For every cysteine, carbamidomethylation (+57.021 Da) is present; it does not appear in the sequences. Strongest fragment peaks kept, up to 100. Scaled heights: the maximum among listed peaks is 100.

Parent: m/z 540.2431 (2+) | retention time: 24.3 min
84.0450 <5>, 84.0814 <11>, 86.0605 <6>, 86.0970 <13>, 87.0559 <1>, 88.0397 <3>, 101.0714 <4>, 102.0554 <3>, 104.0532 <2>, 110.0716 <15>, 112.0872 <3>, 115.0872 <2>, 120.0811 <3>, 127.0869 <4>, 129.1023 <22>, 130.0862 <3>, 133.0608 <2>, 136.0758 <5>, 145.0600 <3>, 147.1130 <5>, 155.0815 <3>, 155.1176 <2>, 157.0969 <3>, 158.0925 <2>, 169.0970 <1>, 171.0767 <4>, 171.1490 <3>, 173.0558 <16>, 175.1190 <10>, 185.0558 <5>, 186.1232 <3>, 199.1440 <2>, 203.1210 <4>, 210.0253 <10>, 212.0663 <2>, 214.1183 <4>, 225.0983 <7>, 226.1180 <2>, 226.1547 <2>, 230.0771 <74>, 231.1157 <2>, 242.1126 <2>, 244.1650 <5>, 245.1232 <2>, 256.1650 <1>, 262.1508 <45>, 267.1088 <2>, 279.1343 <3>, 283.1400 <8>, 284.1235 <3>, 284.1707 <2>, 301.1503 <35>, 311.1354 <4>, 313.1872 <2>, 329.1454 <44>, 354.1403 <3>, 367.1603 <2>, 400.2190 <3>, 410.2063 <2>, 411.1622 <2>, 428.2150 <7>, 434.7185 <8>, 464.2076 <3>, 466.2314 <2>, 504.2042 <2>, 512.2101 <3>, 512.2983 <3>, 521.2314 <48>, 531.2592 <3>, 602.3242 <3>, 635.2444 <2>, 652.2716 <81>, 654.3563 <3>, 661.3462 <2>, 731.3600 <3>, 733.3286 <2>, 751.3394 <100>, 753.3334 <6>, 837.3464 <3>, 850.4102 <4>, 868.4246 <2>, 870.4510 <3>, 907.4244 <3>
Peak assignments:
ion	m/z
y1 +R	175.1190
y2 +S	262.1508
y4 +SD	464.2076
y5 +G	521.2314
y6 +M	652.2716
y7 +V	751.3394
y8 +V	850.4102
y9 +G	907.4244
b2 +DG	173.0558
b3 +G	230.0771
b4 +V	329.1454
b5 +V	428.2150
y1-NH3	158.0925
y2-NH3	245.1232
y5-NH3	504.2042
y6-NH3	635.2444
y7-H2O	733.3286
b3-H2O	212.0663
b4-H2O	311.1354
b5-H2O	410.2063
a1	88.0397
a2	145.0600
a4	301.1503
a5	400.2190
GV-CO internal	129.1023
GV internal	157.0969
VV-CO internal	171.1490
VV internal	199.1440
VM-CO internal	203.1210
GGV internal	214.1183
VM internal	231.1157
GVV internal	256.1650
GGVV internal	313.1872
Imm-M	104.0532
Imm-R-NH3	112.0872
Candidate: DGGVVMGSDSR (0.99)
PTMs: none
Formula: C41H70N14O18S
Calculated monoisotopic mass: 1078.4713 Da
Precursor mass error: +0.3 ppm
Matched intensity: 73%
Cleavages seen: 8 of 10
Species: Homo sapiens

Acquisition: Taxonomy: Homo sapiens. Sample details: material: lung tissue; clinical group: lung adenocarcinoma tumor; method: nanoLC-MS/MS, Q Exactive Plus, data-dependent, label-free. Acquired with HCD fragmentation.